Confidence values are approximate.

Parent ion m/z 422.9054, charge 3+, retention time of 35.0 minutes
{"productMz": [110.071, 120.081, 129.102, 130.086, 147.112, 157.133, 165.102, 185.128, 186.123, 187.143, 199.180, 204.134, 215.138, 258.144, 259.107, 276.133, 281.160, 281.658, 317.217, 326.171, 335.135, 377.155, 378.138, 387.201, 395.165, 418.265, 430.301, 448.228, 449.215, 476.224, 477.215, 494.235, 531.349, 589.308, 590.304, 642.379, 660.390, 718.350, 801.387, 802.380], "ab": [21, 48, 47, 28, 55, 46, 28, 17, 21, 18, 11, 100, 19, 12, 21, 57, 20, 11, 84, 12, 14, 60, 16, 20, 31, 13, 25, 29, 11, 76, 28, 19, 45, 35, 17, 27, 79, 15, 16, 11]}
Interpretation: QQ[Deamidated]HVIETLIGK - 60%; else Q[Deamidated]QHVIETLIGK - 40%
Taxon: Homo sapiens
Labelled peaks, taking the likeliest candidate: 147.112 is y1; 204.134 is y2; 317.217 is y3; 430.301 is y4; 531.349 is y5; 660.390 is y6; 395.165 is b3; 494.235 is b4; 129.102 is y1-H2O; 130.086 is y1-NH3; 186.123 is y2-H2O; 642.379 is y6-H2O; 377.155 is b3-H2O; 378.138 is b3-NH3; 476.224 is b4-H2O; 589.308 is b5-H2O; 718.350 is b6-H2O; 187.143 is TL-CO internal; 215.138 is TL internal; 110.071 is immonium H

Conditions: Organism of origin: Homo sapiens. Peptides were generated by digestion with trypsin. The data were collected using HCD fragmentation.